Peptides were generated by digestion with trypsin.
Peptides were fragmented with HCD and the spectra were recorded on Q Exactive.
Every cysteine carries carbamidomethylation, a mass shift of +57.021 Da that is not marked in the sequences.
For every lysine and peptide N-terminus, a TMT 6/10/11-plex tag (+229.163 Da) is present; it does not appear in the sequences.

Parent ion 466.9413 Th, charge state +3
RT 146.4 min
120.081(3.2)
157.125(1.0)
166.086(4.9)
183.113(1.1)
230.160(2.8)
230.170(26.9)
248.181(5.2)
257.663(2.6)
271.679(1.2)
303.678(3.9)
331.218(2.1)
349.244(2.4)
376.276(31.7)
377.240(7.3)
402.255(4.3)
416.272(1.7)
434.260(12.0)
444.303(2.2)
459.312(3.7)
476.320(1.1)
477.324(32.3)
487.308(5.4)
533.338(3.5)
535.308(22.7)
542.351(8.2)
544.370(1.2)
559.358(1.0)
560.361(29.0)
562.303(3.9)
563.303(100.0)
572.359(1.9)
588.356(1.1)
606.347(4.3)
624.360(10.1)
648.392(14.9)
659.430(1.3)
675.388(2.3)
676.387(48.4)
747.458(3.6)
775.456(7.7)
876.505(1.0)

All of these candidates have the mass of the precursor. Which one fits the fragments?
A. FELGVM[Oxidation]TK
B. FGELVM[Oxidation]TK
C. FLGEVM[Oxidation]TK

B; FGELVM[Oxidation]TK.

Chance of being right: 99%
Explained peaks: 563.30 [b3], 676.39 [b4], 477.32 [y2], 376.28 [y1], 560.36 [y3-CH4SO], 230.17 [tag ion], 535.31 [a3], 648.39 [a4], 434.26 [b2], 624.36 [y3], 775.46 [b5], 377.24 [b1], 606.35 [y3-H2O], 303.68 [y3-H2O++], 459.31 [y2-H2O], 747.46 [a5], 120.08 [imm F], 230.16 [y2-H2O++], 349.24 [a1], 659.43 [y4-CH4SO]